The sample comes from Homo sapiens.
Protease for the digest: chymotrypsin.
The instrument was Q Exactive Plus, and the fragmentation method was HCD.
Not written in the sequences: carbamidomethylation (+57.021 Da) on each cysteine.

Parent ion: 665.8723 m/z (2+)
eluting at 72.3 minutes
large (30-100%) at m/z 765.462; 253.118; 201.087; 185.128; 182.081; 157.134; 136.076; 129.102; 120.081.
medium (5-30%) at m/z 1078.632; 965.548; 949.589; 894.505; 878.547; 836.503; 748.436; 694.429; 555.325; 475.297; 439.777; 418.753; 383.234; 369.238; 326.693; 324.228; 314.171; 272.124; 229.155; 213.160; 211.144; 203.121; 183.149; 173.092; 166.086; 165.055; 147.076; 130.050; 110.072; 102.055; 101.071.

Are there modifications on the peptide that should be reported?
No, none to report.

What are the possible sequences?
#1 AIKQNPLLAEAY (high, 99%)

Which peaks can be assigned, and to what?
101.071  Q immonium
102.055  E immonium
136.076  Y immonium
157.134  a2
173.092  int. AE-CO
182.081  y1
183.149  int. PL-CO
185.128  b2
201.087  int. AE
211.144  int. PL
253.118  y2
272.124  int. AEA
314.171  int. LAE
324.228  int. PLL
326.693  b6 2+
383.234  b7 2+
439.777  b8 2+
475.297  b9 2+
555.325  b5
748.436  b7-NH3
765.462  b7
878.547  b8
949.589  b9
1078.632  b10

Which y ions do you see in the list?
y1 and y2.